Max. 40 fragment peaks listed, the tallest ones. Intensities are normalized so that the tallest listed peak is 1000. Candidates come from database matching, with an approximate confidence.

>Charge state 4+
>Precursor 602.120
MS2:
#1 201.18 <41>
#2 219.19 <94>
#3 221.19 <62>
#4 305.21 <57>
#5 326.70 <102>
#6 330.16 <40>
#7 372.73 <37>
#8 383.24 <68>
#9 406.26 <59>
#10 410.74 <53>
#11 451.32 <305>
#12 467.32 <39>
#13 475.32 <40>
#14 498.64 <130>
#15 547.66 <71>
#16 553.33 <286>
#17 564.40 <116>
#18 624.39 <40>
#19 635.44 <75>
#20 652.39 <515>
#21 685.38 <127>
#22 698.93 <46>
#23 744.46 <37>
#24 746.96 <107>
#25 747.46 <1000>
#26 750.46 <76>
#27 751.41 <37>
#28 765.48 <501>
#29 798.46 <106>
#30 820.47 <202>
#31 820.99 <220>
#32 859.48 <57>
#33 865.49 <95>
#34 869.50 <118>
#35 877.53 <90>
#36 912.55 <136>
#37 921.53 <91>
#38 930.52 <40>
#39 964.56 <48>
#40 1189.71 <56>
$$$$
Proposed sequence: (+304.21)-TFVLFPK(+304.21)VDDALK(+304.21)
Confidence: very high
Modified residues: an iTRAQ 8-plex tag on the N-terminus, an iTRAQ 8-plex tag on K7 and an iTRAQ 8-plex tag on K13; Formula: C93[13C]21H185N24[15N]3O28; Source protein: porphobilinogen synthase (PTTT1_LOCUS27503, A0A8J9X5R7); Position in protein: 70-82; Taxon: Phaeodactylum tricornutum
Peak assignments: 305.21 tag ion, 406.26 b1, 451.32 y1, 498.64 y8³⁺, 547.66 y9³⁺, 553.33 b2, 564.40 y2, 624.39 a3, 635.44 y3, 652.39 b3, 698.93 y7²⁺, 744.46 int. PK(+304.21)VD, 747.46 y8²⁺, 750.46 y4, 765.48 b4, 820.99 y9²⁺, 859.48 int. PK(+304.21)VDD, 865.49 y5, 877.53 y10²⁺, 912.55 b5, 921.53 b11²⁺, 930.52 int. PK(+304.21)VDDA, 964.56 y6

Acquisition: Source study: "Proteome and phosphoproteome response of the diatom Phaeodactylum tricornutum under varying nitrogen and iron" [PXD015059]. The origin of the sample is Phaeodactylum tricornutum. Conditions of this sample: material: cells. Cleavage enzyme: trypsin. Acquisition instrument: LTQ Orbitrap Velos.